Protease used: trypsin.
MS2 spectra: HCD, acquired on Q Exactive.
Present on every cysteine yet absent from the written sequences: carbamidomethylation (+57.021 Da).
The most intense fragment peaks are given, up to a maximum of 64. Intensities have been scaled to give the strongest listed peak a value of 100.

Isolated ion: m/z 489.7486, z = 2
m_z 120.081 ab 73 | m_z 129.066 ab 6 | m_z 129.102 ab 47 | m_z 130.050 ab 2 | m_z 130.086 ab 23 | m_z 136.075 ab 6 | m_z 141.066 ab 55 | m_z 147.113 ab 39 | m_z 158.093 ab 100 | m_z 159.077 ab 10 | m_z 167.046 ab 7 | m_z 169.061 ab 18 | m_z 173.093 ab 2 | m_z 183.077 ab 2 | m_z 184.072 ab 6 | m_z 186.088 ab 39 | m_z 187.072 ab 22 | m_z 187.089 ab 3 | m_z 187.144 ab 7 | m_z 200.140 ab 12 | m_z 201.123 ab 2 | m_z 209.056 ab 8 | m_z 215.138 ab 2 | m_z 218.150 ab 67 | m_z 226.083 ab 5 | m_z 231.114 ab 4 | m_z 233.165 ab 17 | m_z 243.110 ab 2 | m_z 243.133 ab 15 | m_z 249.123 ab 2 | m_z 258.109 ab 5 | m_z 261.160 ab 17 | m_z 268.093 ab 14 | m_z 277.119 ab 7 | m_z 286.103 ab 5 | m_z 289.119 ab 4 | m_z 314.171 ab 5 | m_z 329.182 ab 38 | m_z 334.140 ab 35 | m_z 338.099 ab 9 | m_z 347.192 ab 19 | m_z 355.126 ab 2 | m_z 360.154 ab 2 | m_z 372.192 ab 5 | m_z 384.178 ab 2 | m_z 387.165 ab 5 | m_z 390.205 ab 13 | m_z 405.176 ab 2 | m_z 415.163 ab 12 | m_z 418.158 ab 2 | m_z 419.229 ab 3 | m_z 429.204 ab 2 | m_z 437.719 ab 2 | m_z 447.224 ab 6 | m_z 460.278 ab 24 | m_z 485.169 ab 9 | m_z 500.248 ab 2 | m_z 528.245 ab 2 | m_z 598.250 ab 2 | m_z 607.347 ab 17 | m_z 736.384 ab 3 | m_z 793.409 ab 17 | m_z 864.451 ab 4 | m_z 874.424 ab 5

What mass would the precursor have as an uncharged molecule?
From (m/z − 1.00728) × 2 we get 977.483 Da.

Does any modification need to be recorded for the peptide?
No, nothing to report.

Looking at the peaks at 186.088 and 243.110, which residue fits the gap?
The two peaks differ by 57.022; this matches glycine (G), residue mass 57.021.

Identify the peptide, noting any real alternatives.
NAGEFLEAK
Match confidence: almost certain

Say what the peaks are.
ion	m/z
Imm-F	120.081
internal AG	129.066
y1-18	129.102
y1-17	130.086
y1	147.113
a2	158.093
internal GE-28	159.077
b2-17	169.061
b2	186.088
internal GE	187.072
b2 iso1	187.089
y2-18	200.140
y2-17	201.123
internal LE-28	215.138
y2	218.150
b3-17	226.083
internal FL-28	233.165
b3	243.110
internal LE	243.133
internal EF-28	249.123
internal AGE	258.109
internal FL	261.160
internal EF	277.119
internal LEA	314.171
y3-18	329.182
internal GEF	334.140
y3	347.192
b4-17	355.126
internal EFL-18	372.192
internal EFL	390.205
internal AGEF	405.176
internal GEFL	447.224
y4	460.278
y5	607.347
y6	736.384
y7	793.409
y8	864.451

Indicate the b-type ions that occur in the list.
b2 and b3.